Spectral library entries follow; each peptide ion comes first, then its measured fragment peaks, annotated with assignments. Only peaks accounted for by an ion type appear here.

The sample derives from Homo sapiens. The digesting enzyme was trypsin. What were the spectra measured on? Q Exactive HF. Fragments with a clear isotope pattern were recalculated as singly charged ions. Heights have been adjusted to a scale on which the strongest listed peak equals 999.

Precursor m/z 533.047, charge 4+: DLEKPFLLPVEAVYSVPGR
m/z 165.10 y 255 ion y3 2+ / m/z 169.13 y 652 ion PV-CO internal / m/z 175.12 y 302 ion y1 / m/z 197.13 y 328 ion PV internal / m/z 201.12 y 286 ion a2 / m/z 232.14 y 180 ion y2 / m/z 312.17 y 277 ion y3-NH3 / m/z 326.17 y 495 ion PVE internal / m/z 329.19 y 999 ion y3 / m/z 358.16 y 158 ion b3
m/z 358.21 y 182 ion PFL internal / m/z 397.21 y 284 ion PVEA internal / m/z 428.26 y 284 ion y4 / m/z 515.29 y 624 ion y5 / m/z 678.36 y 750 ion y6 / m/z 730.37 y 160 ion b6 / m/z 777.42 y 138 ion y7 / m/z 843.45 y 545 ion b7 / m/z 848.46 y 140 ion y8 / m/z 956.54 y 738 ion b8
Reliability: 0.99